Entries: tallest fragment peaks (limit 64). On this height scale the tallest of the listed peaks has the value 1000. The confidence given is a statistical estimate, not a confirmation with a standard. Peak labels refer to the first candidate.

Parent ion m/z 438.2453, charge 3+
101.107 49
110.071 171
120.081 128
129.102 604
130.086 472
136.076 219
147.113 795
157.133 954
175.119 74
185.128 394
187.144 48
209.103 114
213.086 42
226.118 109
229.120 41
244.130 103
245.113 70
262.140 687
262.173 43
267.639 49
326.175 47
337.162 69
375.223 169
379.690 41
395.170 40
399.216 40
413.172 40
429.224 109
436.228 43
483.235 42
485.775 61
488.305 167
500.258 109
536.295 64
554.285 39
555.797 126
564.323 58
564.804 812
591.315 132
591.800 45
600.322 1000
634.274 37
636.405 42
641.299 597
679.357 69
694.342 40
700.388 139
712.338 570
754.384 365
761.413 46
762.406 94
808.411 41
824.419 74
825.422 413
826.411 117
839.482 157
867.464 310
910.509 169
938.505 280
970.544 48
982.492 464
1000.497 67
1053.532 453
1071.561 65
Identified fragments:
101.107: imm. K
129.102: y1-H2O
130.086: y1-NH3
147.113: y1
157.133: a2
185.128: b2
213.086: PD internal
229.120: DI internal
244.130: y2-H2O
245.113: y2-NH3
262.140: y2
375.223: y3
429.224: GTNR internal
483.235: NRPD internal
488.305: y4
536.295: y9²⁺
554.285: PDILD internal
555.797: y10-H2O²⁺
564.804: y10²⁺
591.315: y11-H2O²⁺
600.322: y11²⁺
700.388: y6
825.422: b8
910.509: a9
938.505: b9
Top hit: LAGTNRPDILDK [99%]
Modifications: none
Molecular formula: C56H97N17O19
Calculated monoisotopic mass: 1311.7147 Da
Mass error: -0.5 ppm
Explained intensity: 60%
Bond coverage: 8 of 11
Source protein: Mitochondrial inner membrane m-AAA protease component YTA12 (YTA12, P40341)
Precursor neutral mass: 1311.714 Da

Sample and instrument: The analysed material came from Saccharomyces cerevisiae. Sample conditions: material: mitochondria. enzyme=trypsin. Acquired on Orbitrap Exploris 480.